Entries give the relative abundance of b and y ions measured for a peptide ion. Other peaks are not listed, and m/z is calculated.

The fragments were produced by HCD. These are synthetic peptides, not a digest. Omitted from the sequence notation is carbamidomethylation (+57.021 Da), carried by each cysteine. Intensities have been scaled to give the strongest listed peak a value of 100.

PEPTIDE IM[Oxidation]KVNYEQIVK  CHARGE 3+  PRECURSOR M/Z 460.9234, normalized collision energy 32
[147.11,100] <y1+>
[246.18,45] <y2+>
[261.13,14] <b2+>
[359.27,15] <y3+>
[383.20,5] <b6++>
[389.22,8] <b3+>
[390.22,6] <y6++>
[447.72,11] <b7++>
[487.32,36] <y4+>
[488.29,7] <b4+>
[511.75,27] <b8++>
[560.82,28] <y9++>
[602.33,52] <b5+>
[616.37,51] <y5+>
[634.34,70] <y10++>
[779.43,36] <y6+>
[893.47,70] <y7+>
[894.44,12] <b7+>
[992.54,71] <y8+>
[1022.50,24] <b8+>

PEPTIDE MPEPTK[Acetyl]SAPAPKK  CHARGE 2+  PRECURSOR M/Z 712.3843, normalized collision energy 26
[147.11,6] <y1+>
[229.10,7] <b2+>
[358.14,64] <b3+>
[372.26,28] <y3+>
[533.82,75] <y10++>
[540.35,19] <y5+>
[598.34,26] <y11++>
[611.39,5] <y6+>
[646.86,91] <y12++>
[698.42,16] <y7+>
[884.42,17] <b8+>
[969.57,5] <y9+>
[1052.51,33] <b10+>
[1066.63,100] <y10+>
[1195.67,21] <y11+>
[1292.72,7] <y12+>

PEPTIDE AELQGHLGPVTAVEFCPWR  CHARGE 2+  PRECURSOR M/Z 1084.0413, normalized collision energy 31
[175.12,6] <y1+>
[201.09,21] <b2+>
[314.17,3] <b3+>
[458.25,15] <y3+>
[499.25,3] <b5+>
[618.28,8] <y4+>
[636.31,45] <b6+>
[749.39,40] <b7+>
[765.35,14] <y5+>
[806.42,15] <b8+>
[834.92,14] <y14++>
[863.43,21] <y15++>
[894.39,14] <y6+>
[927.46,3] <y16++>
[984.00,17] <y17++>
[993.46,9] <y7+>
[1002.54,3] <b10+>
[1064.50,12] <y8+>
[1165.55,18] <y9+>
[1273.69,3] <b13+>
[1361.67,43] <y11+>
[1402.73,3] <b14+>
[1418.69,100] <y12+>
[1531.77,37] <y13+>
[1668.83,3] <y14+>
[1725.85,4] <y15+>

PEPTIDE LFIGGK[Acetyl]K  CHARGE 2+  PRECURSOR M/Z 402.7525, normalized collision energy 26
[147.11,23] <y1+>
[261.16,66] <b2+>
[346.21,13] <y6++>
[374.24,24] <y3+>
[431.26,45] <y4+>
[544.35,13] <y5+>
[691.41,100] <y6+>